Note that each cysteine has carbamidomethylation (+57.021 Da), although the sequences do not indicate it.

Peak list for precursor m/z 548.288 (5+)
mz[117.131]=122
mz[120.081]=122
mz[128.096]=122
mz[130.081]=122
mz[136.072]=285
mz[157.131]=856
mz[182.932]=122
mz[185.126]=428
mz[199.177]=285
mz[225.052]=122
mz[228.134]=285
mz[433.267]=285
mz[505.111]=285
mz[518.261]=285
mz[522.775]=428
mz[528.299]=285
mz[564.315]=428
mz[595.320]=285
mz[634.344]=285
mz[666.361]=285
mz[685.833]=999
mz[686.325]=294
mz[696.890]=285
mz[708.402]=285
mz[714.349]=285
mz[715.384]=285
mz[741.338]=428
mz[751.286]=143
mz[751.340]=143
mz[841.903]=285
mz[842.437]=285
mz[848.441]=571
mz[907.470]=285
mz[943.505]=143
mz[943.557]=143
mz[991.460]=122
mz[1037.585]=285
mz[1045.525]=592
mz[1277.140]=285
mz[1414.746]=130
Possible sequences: {"ALLYKHESLALQYYHNFKNQEK": "60%"}
Precursor neutral mass: 2736.404 Da
Peak identities:
mz[117.131]=122 = ?
mz[120.081]=122 = F immonium
mz[128.096]=122 = ?
mz[130.081]=122 = ?
mz[136.072]=285 = ?
mz[157.131]=856 = a2
mz[182.932]=122 = ?
mz[185.126]=428 = b2
mz[199.177]=285 = ?
mz[225.052]=122 = ?
mz[228.134]=285 = ?
mz[433.267]=285 = ?
mz[505.111]=285 = ?
mz[518.261]=285 = y4
mz[522.775]=428 = ?
mz[528.299]=285 = b9(2+)
mz[564.315]=428 = ?
mz[595.320]=285 = ?
mz[634.344]=285 = ?
mz[666.361]=285 = ?
mz[685.833]=999 = y10(2+)
mz[686.325]=294 = ?
mz[696.890]=285 = ?
mz[708.402]=285 = ?
mz[714.349]=285 = ?
mz[715.384]=285 = ?
mz[741.338]=428 = y11-NH3(2+)
mz[751.286]=143 = ?
mz[751.340]=143 = ?
mz[841.903]=285 = y13(2+)
mz[842.437]=285 = ?
mz[848.441]=571 = ?
mz[907.470]=285 = y7
mz[943.505]=143 = ?
mz[943.557]=143 = ?
mz[991.460]=122 = ?
mz[1037.585]=285 = b9-H2O
mz[1045.525]=592 = ?
mz[1277.140]=285 = y20(2+)
mz[1414.746]=130 = ?

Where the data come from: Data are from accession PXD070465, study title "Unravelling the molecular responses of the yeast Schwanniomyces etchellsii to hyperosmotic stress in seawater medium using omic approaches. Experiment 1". Experimental condition: organism: Schwanniomyces etchellsii; strain: CECT 11406; material: yeast cells. Digestion protease: trypsin. Instrument: TripleTOF 6600+.